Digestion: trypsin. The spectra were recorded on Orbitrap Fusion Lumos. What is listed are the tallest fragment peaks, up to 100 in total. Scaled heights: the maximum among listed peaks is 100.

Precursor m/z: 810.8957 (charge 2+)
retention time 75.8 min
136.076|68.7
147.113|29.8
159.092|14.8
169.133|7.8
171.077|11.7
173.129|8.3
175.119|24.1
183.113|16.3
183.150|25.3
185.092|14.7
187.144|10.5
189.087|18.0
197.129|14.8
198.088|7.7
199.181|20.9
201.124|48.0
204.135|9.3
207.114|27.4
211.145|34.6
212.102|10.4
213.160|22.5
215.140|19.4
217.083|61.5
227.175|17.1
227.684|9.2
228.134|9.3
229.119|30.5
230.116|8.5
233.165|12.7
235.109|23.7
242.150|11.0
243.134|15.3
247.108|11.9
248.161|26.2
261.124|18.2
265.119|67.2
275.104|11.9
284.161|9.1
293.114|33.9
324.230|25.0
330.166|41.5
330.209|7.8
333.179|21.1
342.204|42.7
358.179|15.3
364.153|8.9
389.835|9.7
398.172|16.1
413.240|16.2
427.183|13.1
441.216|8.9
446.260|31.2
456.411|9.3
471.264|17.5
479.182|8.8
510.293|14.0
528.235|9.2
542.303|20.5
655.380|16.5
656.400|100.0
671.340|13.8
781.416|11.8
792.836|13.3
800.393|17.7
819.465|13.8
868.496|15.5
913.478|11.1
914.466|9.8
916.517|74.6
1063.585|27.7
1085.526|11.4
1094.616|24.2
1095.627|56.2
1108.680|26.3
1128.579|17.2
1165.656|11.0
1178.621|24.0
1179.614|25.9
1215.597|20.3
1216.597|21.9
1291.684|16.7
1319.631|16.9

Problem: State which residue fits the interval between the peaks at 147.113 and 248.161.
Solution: Peak-to-peak difference 101.048; matches threonine (T), residue mass 101.048.

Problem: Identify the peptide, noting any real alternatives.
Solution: {"EYLSSQLEEFFTK": "99%"}

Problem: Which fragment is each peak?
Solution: 136.076 (imm(Y)), 265.119 (a2), 293.114 (b2), 147.113 (y1), 248.161 (y2), 1216.597 (y10 iso1), 542.303 (y4), 1215.597 (y10), 800.393 (y6), 1128.579 (y9), 671.340 (y5), 275.104 (b2-H2O), 913.478 (y7)

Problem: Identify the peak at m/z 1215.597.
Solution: The ion y10 accounts for m/z 1215.597: the last 10 residues (SSQLEEFFTK), charge 1+.

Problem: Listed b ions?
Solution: b2.

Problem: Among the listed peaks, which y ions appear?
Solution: y1, y2, y4, y5, y6, y7, y9 and y10.

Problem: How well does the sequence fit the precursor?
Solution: The error is +3.0 ppm, given a calculated m/z of 810.8932.